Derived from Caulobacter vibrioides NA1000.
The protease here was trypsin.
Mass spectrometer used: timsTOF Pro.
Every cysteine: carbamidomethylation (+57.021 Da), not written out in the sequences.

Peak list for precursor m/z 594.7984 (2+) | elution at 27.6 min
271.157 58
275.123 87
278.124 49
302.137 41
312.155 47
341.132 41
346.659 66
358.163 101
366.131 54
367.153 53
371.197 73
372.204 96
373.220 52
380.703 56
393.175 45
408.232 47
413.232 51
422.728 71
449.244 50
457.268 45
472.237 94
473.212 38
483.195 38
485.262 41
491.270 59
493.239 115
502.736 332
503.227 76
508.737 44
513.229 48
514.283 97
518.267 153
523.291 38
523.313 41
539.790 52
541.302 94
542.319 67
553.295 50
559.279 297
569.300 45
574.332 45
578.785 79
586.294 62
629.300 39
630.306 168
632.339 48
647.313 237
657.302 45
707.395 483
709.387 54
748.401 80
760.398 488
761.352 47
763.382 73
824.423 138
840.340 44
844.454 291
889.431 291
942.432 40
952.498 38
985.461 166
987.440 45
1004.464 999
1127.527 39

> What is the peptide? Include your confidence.
ALN(deam)ELEFSHK
Match probability: 0.99
Runners-up: none found

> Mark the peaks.
y8	1004.464
y6	760.398
y8^2+	502.736
y9^2+	559.279
y7	889.431
y5	647.313
y4	518.267
internal LN(deam)E	358.163
y3	371.197
y6^2+	380.703
b9-NH3^2+	513.229
y8-NH3	987.440
y5-H2O	629.300